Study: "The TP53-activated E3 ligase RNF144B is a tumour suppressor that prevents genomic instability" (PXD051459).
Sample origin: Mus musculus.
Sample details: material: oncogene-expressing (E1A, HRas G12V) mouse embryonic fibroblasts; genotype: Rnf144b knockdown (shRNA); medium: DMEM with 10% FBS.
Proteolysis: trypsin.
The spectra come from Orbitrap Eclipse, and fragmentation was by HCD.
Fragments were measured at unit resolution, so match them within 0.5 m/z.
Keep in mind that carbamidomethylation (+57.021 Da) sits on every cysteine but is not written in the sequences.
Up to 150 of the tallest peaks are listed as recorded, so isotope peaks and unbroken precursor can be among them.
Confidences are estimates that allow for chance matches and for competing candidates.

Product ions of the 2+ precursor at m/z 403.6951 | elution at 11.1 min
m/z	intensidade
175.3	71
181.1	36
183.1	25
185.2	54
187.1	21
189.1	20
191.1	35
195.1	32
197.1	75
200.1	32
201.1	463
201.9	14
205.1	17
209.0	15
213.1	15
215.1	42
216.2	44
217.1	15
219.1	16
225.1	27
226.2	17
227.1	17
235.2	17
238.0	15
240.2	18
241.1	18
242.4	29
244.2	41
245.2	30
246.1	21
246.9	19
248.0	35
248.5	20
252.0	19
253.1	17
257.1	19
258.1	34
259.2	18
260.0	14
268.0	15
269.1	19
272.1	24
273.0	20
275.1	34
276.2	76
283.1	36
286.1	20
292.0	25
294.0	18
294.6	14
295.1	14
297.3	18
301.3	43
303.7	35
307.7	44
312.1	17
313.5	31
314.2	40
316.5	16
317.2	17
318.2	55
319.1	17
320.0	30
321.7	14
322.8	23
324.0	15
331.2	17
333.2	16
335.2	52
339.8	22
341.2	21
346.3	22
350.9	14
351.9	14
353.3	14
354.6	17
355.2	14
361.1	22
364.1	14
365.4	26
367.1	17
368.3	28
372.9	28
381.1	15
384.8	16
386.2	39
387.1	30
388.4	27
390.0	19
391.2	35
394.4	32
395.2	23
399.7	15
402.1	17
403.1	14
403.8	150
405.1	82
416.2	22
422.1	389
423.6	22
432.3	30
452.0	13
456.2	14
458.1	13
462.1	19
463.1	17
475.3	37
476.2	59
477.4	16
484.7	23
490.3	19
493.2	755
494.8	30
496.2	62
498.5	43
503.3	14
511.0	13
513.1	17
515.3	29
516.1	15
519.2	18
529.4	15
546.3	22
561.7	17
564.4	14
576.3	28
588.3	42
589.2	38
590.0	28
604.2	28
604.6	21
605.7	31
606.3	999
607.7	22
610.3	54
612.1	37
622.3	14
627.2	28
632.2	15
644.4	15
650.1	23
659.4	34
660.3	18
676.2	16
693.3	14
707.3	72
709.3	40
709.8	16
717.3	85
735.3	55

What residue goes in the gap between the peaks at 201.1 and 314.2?
A difference of 113.1 is observed; it matches leucine or isoleucine (L/I), residue mass 113.1.

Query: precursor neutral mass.
A neutral mass of 805.376 Da follows from (m/z − 1.00728) × 2.

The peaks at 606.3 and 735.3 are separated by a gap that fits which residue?
Gap 129.0: glutamate (E), residue mass 129.0.

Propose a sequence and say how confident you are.
AELASCR
Certainty: secure, 99%

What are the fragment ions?
183.1 -> b2-H2O+, 201.1 -> b2+, 314.2 -> b3+, 335.2 -> y2+, 422.1 -> y3+, 476.2 -> y4-NH3+, 477.4 -> y4-NH3+ isotope, 493.2 -> y4+, 588.3 -> y5-H2O+, 606.3 -> y5+, 717.3 -> y6-H2O+, 735.3 -> y6+

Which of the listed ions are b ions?
b2 and b3.

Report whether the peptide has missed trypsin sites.
Count: 0.